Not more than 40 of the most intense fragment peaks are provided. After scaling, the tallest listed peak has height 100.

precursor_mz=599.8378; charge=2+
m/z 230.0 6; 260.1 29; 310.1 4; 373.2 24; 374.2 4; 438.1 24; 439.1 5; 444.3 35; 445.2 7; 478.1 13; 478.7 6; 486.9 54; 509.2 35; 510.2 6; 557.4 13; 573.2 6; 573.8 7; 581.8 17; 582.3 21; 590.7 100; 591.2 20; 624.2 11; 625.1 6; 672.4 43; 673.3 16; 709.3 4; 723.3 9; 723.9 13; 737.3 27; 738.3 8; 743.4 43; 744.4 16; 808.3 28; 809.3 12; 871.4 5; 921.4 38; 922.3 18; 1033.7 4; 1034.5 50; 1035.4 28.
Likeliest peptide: EPTQADIALLK (firm)
PTMs: none
Calculated monoisotopic mass: 1197.6605 Da
Error: +0.5 ppm
Share of listed intensity explained: 81%
Species: Homo sapiens
Neutral mass: 1197.661 Da
Marked peaks: {"260.1": "y2", "373.2": "y3", "444.3": "y4", "557.4": "y5", "672.4": "y6", "743.4": "y7", "871.4": "y8", "486.9": "y9++", "310.1": "b3-H2O", "438.1": "b4-H2O", "509.2": "b5-H2O", "624.2": "b6-H2O", "737.3": "b7-H2O", "808.3": "b8-H2O", "921.4": "b9-H2O", "1034.5": "b10-H2O", "590.7": "parent-H2O++", "374.2": "y3 M+1", "445.2": "y4 M+1", "673.3": "y6 M+1", "744.4": "y7 M+1", "809.3": "b8-H2O M+1", "922.3": "b9-H2O M+1", "1035.4": "b10-H2O M+1"}

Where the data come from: The sample is from Homo sapiens. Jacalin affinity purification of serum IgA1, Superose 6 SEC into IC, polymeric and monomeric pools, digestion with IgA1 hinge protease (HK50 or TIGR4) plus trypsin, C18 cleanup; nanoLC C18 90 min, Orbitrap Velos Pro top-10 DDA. Digestion was done with trypsin. MS instrument: LTQ Orbitrap Velos. Fragment masses are of low resolution, good to about 0.5 m/z.